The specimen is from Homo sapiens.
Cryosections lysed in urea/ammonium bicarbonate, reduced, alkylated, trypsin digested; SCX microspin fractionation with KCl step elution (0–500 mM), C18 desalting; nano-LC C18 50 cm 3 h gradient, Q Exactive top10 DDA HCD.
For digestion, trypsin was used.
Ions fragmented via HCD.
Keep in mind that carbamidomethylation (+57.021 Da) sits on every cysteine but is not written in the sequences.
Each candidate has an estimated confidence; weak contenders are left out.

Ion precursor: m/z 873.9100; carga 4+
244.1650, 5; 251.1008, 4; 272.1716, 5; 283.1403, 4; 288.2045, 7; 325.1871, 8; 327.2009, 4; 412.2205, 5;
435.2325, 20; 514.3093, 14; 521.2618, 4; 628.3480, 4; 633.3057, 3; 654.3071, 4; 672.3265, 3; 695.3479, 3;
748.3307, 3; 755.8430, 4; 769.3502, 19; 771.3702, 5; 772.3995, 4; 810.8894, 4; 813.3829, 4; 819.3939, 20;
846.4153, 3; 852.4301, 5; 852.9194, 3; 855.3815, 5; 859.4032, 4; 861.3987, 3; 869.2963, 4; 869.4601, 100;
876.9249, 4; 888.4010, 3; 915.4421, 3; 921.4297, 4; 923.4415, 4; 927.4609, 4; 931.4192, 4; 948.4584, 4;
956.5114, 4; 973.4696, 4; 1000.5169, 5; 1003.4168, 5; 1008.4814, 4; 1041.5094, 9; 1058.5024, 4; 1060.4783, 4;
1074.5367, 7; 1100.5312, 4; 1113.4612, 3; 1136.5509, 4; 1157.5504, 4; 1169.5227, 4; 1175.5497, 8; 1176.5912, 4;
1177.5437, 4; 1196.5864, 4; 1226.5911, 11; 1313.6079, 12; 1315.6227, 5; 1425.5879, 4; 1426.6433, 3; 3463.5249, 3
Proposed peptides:
1) LNVFKNDQDTWDYTNPNLSGQGDPGSNPNKR picked at isotope +1 (confidence 0.80)
2) LNVFKNDQDTWDYTN[Deamidated]PNLSGQGDPGSNPNKR (confidence 0.05)
Source protein: Heterogeneous nuclear ribonucleoprotein L (HNRNPL, P14866)
Explained peaks under the best match: 869.4601 -> y8, 819.3939 -> y16^2, 435.2325 -> y8^2, 514.3093 -> y4, 1313.6079 -> y13, 1226.5911 -> y12, 1041.5094 -> y10, 1175.5497 -> b10, 325.1871 -> int. PNL, 1074.5367 -> b9, 412.2205 -> int. PNLS, 852.4301 -> y8-NH3, 1008.4814 -> y19^2, 628.3480 -> y5, 1157.5504 -> b10-H2O, 810.8894 -> y16-NH3^2, 327.2009 -> b3, 521.2618 -> y10^2, 772.3995 -> y7, 672.3265 -> b11-H2O^2